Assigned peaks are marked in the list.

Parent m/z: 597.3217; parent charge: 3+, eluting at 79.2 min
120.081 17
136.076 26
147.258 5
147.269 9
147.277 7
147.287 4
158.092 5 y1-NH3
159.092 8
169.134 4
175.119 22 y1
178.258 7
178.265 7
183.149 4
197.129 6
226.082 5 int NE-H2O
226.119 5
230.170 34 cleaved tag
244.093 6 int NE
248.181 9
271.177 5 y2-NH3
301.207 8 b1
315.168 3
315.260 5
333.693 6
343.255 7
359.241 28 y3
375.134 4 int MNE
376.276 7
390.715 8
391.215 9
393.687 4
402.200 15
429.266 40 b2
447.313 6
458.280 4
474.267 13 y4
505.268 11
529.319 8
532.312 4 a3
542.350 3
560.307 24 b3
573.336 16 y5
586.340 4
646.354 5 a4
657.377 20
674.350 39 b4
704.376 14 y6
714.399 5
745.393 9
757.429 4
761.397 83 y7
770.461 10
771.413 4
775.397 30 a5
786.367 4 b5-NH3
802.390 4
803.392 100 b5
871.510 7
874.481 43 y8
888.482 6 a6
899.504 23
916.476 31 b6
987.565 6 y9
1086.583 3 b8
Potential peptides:
1. [TMT6plex]-AQMNELLGMVDALR: 0.99
Mods: a TMT 6/10/11-plex tag on the N-terminus
Error: +0.2 ppm
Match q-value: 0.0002
Neutral mass: 1788.943 Da

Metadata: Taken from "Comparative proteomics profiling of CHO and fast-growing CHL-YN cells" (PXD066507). Species of origin: Cricetulus griseus. The sample: tmt channels: CHO-K1-IgG cells, CHL-YN-IgG cells, lung tissue (triplicates); fraction: 12. enzyme=trypsin. Acquisition: HCD on Orbitrap Fusion Lumos.